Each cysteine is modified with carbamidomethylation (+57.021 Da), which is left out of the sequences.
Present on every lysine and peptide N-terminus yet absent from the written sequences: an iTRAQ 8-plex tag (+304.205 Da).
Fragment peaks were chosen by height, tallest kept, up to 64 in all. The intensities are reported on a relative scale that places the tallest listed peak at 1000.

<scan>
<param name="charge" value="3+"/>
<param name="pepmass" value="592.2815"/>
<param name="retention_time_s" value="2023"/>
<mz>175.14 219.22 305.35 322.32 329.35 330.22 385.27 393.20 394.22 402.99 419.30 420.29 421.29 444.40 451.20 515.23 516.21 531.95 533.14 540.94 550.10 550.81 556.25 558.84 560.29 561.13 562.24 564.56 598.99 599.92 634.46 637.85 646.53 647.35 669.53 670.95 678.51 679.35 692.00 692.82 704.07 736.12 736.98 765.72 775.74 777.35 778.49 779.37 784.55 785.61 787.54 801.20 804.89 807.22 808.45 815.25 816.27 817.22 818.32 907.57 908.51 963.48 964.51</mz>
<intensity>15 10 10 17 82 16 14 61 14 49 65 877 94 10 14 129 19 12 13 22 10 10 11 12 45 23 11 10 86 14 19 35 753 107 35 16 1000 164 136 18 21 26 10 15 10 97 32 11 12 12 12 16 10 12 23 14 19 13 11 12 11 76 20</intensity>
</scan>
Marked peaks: 393.20 is y3, 808.45 is y7, 678.51 is y11^2, 420.29 is b1, 402.99 is b4^2, 598.99 is b7^2, 692.00 is b9^2, 669.53 is y11-H2O^2, 515.23 is b2-H2O, 394.22 is y3 M+1, 421.29 is b1 M+1, 516.21 is b2-H2O M+1
Assignment: DIRDYNDADM[+15.9949]AR, confident, 99%
Chemical formula: C65[13C]7H115N22[15N]O27S | Calculated mass: 1773.8259 Da | Precursor mass error: -1.8 ppm | Intensity explained: 55% | Cleavages seen: 5 of 11 | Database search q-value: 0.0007 | Protein match: LRP chaperone MESD (Mesd, Q5U2R7) | Residues: 45-56 | Measured neutral mass: 1773.823 Da

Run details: Source organism: Rattus rattus. The sample: material: INS-1E insulinoma cells; strain: INS-1E. Proteins were cut into peptides with trypsin. Run on LTQ Orbitrap Velos, fragmented with CID. Expect fragment mass errors of up to 0.5 m/z.